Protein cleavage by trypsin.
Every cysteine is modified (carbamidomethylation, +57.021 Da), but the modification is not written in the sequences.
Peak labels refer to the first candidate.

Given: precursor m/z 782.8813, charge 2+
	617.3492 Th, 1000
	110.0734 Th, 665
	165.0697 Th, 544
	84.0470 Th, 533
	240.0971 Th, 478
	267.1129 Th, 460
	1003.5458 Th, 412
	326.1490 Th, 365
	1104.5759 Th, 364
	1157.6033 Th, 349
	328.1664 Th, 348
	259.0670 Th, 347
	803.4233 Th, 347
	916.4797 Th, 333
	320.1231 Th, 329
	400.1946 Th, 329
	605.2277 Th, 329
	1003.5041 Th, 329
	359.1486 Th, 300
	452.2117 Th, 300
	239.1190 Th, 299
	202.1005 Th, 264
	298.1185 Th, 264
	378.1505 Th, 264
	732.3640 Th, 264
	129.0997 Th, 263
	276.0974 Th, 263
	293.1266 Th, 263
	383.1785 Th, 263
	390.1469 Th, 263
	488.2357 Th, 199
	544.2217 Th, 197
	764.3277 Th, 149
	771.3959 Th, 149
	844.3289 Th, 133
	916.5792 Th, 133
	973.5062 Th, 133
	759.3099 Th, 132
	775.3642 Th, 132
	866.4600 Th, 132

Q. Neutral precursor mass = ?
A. The m/z less the proton mass (1.00728), all multiplied by 2, is 1563.748 Da.

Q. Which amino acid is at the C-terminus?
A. It is arginine (R).

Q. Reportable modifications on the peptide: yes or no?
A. Yes, report oxidation on M1.

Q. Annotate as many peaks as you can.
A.
mz,ion
617.3492,y5+
732.3640,y6+ +D
803.4233,y7+ +A
916.4797,y8+ +L
1003.5041,y9+ +S
1104.5759,y10+ +T
276.0974,b2+ +M(ox)Q
390.1469,b3+ +N
400.1946,y3-NH3+
1157.6033,y11-H2O+
259.0670,b2-NH3+
326.1490,b3-CH4SO+
544.2217,b5-H2O+
84.0470,imm Q-NH3

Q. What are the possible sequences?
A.
1. M(ox)QNATSLADSLNQR (prob. 0.99)